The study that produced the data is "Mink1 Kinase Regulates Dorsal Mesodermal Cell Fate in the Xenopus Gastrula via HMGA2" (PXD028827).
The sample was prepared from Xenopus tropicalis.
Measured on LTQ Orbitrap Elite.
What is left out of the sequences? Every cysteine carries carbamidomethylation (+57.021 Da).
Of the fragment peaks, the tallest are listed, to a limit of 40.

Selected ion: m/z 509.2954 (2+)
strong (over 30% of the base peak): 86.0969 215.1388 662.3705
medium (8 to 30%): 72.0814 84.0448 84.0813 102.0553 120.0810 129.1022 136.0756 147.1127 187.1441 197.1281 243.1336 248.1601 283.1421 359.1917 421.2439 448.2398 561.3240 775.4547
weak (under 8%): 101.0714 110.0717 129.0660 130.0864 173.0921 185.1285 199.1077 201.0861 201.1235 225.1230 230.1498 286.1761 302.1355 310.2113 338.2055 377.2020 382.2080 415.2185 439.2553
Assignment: Q(+0.98)ILTLAETK
Posterior probability: 0.99
Also possible: -
Chemical formula: C45H80N10O16
Calculated mass: 1016.5754 Da
Precursor mass error: +0.9 ppm
Bonds covered: 7 of 8
Measured neutral mass: 1016.576 Da
Residues the ladder does not order: Q1-I2
Ions assigned:
ion	m/z
y1	147.11
y2	248.16
y3	377.20
y4	448.24
y5	561.32
y6	662.37
y7	775.45
b2	243.13
y1-H2O	129.10
y1-NH3	130.09
y2-H2O	230.15
y3-H2O	359.19
b2-H2O	225.12
b3-H2O	338.21
b4-H2O	439.26
a1	102.06
a2	215.14
int. AE-CO	173.09
int. LA	185.13
int. AE	201.09
int. TLA	286.18
int. AET	302.14
int. TLAE	415.22
imm. E-H2O	84.04
imm. K-NH3	84.08
imm. L/I	86.10